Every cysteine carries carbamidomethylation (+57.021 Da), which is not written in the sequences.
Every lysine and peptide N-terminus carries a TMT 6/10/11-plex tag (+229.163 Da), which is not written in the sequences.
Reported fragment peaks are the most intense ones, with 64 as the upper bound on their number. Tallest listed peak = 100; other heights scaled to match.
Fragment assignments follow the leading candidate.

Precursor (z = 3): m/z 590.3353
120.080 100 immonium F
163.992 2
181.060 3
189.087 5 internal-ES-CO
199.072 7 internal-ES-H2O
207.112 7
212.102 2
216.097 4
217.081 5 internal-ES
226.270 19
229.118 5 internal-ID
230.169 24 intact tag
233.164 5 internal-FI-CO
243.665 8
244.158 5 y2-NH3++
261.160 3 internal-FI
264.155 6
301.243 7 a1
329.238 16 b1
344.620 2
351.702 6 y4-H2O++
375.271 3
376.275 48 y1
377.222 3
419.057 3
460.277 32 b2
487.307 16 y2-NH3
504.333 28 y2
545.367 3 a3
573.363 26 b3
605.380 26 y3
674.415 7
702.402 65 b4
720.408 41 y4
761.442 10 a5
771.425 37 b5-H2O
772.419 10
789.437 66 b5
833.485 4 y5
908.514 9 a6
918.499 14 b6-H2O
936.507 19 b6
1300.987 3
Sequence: VMLESFIDTQK
Estimated confidence: firm
Next best: none found
Formula: C74[13C]8H135N15[15N]2O23S | Theoretical neutral mass: 1767.9847 Da | Error: -0.3 ppm | Explained intensity: 89% | Protein: DNA replication licensing factor MCM2 (MCM2, P49736) | Residues: 797-807 | Measured neutral mass: 1767.984 Da

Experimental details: The sample material stems from Homo sapiens. Sample details: strain: SaOS-2; material: osteosarcoma cells; tmt mix: MST4 overexpression and empty vector control, three replicates each. The proteins were cleaved with trypsin. For these measurements the instrument was Orbitrap Fusion and fragmentation was done by HCD.